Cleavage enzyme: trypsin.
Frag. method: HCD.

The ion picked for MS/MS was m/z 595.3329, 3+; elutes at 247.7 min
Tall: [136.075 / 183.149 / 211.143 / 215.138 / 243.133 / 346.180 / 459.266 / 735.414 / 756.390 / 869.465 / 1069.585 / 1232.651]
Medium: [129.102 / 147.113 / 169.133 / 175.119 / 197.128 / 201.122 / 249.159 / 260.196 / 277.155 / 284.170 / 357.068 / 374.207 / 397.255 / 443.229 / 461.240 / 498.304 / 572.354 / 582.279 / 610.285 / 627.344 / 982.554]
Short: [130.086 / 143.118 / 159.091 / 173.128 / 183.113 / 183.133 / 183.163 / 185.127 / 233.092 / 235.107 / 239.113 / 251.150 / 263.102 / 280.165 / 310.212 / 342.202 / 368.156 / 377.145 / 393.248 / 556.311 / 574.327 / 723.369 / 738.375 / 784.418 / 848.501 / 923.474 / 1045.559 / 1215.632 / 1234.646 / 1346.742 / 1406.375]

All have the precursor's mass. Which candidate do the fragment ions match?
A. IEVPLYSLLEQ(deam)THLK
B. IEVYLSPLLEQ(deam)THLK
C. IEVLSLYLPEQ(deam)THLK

The peptide is IEVPLYSLLEQ(deam)THLK (A).

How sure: 0.99
Fragment ions:
y1: 147.113
y2: 260.196
y3: 397.255
y4: 498.304
y5: 627.344
y6: 756.390
y7: 869.465
y8: 982.554
y9: 1069.585
y10: 1232.651
b2: 243.133
b3: 342.202
y1-H2O: 129.102
y1-NH3: 130.086
y6-H2O: 738.375
y10-NH3: 1215.632
b7-H2O: 784.418
a2: 215.138
internal-VP-CO: 169.133
internal-SL-CO: 173.128
internal-SL-H2O: 183.113
internal-PL-CO: 183.149
internal-VP: 197.128
internal-SL: 201.122
internal-PL: 211.143
internal-TH: 239.113
internal-LY-CO: 249.159
internal-HL: 251.150
internal-LY: 277.155
internal-VPL: 310.212
internal-Q(deam)TH: 368.156
internal-PLY: 374.207
internal-PLYS: 461.240
Y immonium: 136.075